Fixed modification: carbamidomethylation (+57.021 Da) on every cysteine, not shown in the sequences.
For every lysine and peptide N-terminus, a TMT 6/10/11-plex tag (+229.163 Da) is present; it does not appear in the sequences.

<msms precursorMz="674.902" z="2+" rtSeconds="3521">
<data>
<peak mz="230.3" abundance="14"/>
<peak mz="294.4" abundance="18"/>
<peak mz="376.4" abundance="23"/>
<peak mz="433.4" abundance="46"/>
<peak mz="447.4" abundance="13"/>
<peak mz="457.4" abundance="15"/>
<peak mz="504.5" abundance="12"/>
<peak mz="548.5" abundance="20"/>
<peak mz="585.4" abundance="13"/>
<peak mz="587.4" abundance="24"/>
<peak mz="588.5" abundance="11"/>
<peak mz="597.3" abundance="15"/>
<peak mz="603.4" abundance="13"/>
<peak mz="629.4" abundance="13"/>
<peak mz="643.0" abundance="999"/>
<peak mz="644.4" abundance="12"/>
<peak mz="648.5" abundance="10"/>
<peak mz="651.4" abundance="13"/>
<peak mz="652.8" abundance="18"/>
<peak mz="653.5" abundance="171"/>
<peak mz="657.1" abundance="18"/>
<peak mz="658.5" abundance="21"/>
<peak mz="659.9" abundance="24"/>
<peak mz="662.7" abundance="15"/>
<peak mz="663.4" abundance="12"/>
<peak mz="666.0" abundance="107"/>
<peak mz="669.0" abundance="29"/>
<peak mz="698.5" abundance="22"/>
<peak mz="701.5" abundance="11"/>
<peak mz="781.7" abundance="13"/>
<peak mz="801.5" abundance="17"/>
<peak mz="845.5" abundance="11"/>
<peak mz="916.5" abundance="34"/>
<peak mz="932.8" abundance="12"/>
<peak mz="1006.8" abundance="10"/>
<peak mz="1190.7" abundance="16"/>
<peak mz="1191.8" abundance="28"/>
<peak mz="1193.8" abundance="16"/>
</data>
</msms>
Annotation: 376.4 is y1, 433.4 is y2, 585.4 is b4, 698.5 is b5, 845.5 is b6, 916.5 is b7, 666.0 is p-18^2
Proposed peptide: GGIQIM[Oxidation]AGK (0.90)
Modified residues: oxidation on M6
Molecular formula: C53[13C]8H107N13[15N]2O16S
Bond coverage: 5 of 8
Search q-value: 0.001
Order not fixed by the main ion series: G1-Q4

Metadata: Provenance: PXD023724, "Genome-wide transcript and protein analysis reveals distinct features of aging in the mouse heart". The sample comes from Mus musculus. Sample conditions: strain: Diversity Outbred; material: heart; mixed in run: 10 mice of ages 6, 12 and 18 months, both sexes. Protease used: trypsin. MS/MS on Orbitrap Fusion, fragmentation by CID. Low-resolution MS/MS; allow 0.5 m/z on fragment masses.